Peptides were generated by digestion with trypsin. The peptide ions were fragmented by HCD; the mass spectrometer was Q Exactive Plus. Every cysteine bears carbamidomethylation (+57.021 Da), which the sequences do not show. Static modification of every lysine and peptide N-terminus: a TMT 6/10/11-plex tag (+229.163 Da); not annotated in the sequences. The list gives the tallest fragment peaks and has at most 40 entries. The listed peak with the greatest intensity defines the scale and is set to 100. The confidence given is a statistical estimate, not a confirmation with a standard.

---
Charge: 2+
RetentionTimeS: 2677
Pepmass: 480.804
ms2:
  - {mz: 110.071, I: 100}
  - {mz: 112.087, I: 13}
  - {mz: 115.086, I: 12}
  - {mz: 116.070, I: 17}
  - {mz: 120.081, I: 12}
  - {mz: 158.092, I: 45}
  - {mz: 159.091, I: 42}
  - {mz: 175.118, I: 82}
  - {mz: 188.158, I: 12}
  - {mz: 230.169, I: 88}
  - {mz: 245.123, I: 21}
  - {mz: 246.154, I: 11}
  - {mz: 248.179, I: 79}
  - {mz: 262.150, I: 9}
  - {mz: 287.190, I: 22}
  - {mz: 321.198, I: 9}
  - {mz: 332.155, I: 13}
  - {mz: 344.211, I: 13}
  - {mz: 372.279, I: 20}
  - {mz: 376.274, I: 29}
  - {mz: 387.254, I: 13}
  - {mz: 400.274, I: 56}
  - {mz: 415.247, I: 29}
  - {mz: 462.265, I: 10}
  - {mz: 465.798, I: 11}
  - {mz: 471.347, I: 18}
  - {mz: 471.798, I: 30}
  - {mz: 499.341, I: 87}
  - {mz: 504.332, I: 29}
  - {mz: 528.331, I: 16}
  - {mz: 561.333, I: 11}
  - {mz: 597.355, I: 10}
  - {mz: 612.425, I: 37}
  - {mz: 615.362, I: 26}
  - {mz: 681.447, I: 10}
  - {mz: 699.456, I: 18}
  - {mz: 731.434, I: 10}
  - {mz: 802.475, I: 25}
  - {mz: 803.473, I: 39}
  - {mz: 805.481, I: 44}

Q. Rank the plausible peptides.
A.
#1 GLVLSSR (0.99)

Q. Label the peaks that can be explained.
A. 230.169 is intact tag, 499.341 is b(3), 175.118 is y(1), 400.274 is b(2), 158.092 is y(1)-NH3, 612.425 is b(4), 471.798 is parent-H2O²⁺, 287.190 is b(1), 245.123 is y(2)-NH3, 372.279 is a(2), 699.456 is b(5), 471.347 is a(3), 112.087 is immonium R-NH3, 332.155 is y(3)-NH3, 561.333 is y(5), 462.265 is y(4), 681.447 is b(5)-H2O, 262.150 is y(2)

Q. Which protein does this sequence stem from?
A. PR domain zinc finger protein 15 (Prdm15, E9Q8T2), residues 378 to 384.

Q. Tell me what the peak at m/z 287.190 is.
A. That's b(1) at m/z 287.190, in other words the first residue (G), charge 1+.

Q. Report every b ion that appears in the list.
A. b1, b2, b3, b4 and b5.

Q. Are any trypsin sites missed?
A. No site was missed.